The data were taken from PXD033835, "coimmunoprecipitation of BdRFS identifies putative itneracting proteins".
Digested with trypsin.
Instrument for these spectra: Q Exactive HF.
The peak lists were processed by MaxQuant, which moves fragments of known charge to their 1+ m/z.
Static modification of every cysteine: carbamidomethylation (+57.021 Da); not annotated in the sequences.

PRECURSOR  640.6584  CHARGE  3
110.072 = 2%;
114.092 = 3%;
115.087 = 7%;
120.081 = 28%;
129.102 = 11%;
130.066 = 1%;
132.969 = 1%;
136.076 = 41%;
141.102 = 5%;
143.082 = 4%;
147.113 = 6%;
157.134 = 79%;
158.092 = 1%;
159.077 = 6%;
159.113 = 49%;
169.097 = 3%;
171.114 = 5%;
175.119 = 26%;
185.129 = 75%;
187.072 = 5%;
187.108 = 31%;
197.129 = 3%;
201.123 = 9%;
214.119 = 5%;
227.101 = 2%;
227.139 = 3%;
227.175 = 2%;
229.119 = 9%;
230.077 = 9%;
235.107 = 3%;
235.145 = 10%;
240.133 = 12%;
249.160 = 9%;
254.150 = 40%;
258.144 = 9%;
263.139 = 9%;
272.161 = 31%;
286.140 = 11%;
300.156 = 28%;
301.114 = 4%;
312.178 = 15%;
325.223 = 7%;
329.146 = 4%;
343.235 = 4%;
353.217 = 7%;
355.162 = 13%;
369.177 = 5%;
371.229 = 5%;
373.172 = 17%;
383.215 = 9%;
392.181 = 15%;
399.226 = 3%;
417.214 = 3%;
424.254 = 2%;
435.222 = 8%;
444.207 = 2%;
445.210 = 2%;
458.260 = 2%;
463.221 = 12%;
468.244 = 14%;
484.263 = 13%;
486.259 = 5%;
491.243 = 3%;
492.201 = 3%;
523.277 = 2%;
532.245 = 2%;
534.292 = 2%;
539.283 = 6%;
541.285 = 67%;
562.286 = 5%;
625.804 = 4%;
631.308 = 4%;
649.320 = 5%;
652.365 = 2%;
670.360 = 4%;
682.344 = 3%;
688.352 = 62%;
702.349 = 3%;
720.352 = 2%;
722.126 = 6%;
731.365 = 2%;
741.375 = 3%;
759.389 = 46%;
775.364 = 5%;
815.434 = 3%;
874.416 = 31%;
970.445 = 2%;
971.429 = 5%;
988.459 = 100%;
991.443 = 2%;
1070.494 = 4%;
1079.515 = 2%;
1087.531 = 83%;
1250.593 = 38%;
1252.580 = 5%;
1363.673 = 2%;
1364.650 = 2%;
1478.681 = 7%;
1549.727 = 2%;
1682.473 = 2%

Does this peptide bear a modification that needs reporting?
None.

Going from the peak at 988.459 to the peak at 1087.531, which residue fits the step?
gap=99.072; residue=valine (V); residue mass=99.068

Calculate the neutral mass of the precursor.
1918.953 Da, the result of (m/z minus 1.00728) times 3.

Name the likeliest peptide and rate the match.
LASVADLYVNDAFGTAHR, probability 99%

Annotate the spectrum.
mz,ion
110.072,Imm-H
120.081,Imm-F
136.076,Imm-Y
157.134,a2
158.092,y1-NH3
159.077,int(AS)
159.113,int(SV-CO)
169.097,int(SV-H2O)
171.114,int(VA)
175.119,y1
185.129,b2
187.072,int(AD)
187.108,int(SV)
201.123,int(DL-CO)
214.119,int(VN)
229.119,int(DL)
230.077,int(ND)
235.145,int(YV-CO)
240.133,int(ASV-H2O)
254.150,b3-H2O
258.144,int(ASV)
263.139,int(YV)
272.161,b3
286.140,int(VAD)
300.156,int(ADL)
301.114,int(NDA)
312.178,y2
329.146,int(VND)
343.235,a4
353.217,b4-H2O
371.229,b4
373.172,int(SVAD)
383.215,y3
392.181,int(DLY)
399.226,int(VADL)
424.254,b5-H2O
463.221,int(ADLY)
484.263,y4
523.277,y5-H2O
539.283,b6-H2O
541.285,y5
625.804,y11++
652.365,b7-H2O
682.344,y12++
688.352,y6
741.375,y7-H2O
759.389,y7
815.434,b8-H2O
874.416,y8
970.445,y9-H2O
971.429,y9-NH3
988.459,y9
1070.494,y10-NH3
1087.531,y10
1250.593,y11
1363.673,y12
1549.727,y14

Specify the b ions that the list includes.
b2, b3 and b4.

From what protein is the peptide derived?
Phosphoglycerate kinase (LOC100822858, A0A0Q3F230), residues 138 to 155.

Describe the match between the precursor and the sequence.
The mass error is -0.2 ppm, as the calculated m/z is 640.6585.